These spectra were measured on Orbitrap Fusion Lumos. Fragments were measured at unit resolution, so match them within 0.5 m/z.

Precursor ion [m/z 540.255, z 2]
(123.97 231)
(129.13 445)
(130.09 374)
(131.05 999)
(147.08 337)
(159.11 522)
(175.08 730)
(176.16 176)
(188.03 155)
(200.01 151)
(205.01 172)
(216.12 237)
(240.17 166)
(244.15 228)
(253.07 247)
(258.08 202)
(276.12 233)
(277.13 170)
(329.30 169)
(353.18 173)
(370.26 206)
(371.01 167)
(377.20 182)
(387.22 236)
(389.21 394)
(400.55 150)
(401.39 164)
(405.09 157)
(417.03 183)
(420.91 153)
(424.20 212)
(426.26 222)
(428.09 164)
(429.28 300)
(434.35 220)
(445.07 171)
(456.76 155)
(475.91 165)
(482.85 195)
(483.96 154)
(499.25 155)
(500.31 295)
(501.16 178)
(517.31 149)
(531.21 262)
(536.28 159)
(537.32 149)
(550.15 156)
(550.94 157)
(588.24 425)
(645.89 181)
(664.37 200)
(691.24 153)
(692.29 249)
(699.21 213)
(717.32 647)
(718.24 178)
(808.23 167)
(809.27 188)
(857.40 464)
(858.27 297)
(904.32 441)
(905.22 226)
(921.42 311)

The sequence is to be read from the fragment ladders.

Precursor (2+) at m/z 540.255: neutral mass 1078.495 Da.

y ions, from the C-terminus, starting at water plus a proton (19.018):
y1 147.08: +128.06 = K/Q
y2 276.12: +129.04 = E
y3 389.21: +113.09 = L/I
y4 517.31: +128.10 = K/Q
y5 588.24: +70.93 = A
y6 717.32: +129.08 = E
y8 921.42: +204.10 = a gap that may be C + T, or F + G, or G + M(+15.99) (this step gives no order)
How far from the last y ion to MH+? 158.08 = a gap that may be A + S, or G + T (this step gives no order)

Here is the b series, read from the N-terminus and starting from a proton (1.007):
b2 159.11: +158.10 = a gap that may be A + S, or G + T (this step gives no order)
b3 216.12: +57.01 = G
b(n) 691.24: +475.12 = a stretch that the mass alone does not identify
Last b -> MH+ - H2O (whole peptide): 370.25 = a stretch that the mass alone does not identify

Given the precursor mass, the b ion at 216.12 and the y ion at 717.32 break bonds that are 147.07 apart: perhaps F, or M(+15.99)

These singly charged ions give only part of the sequence: [158.10 Da]G[147.07 Da]EA(K/Q)LE(K/Q). Each L may be isoleucine.

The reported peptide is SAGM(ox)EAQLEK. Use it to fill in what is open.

SA weighs 158.069, for the gap of 158.10.
M(ox) weighs 147.035, for the gap of 147.07.
Its calculated mass is 1078.496 Da, and the precursor gives 1078.495.

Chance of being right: 99%
Fragment assignments: y1 = 147.08, y2 = 276.12, y3 = 389.21, y4 = 517.31, y5 = 588.24, y6 = 717.32, y8 = 921.42, b2 = 159.11, b3 = 216.12, b7 = 691.24, y1-H2O = 129.13, y2-H2O = 258.08, y4-H2O = 499.25, a2 = 131.05, a3 = 188.03, prec-H2O++ = 531.21, y6 M+1 = 718.24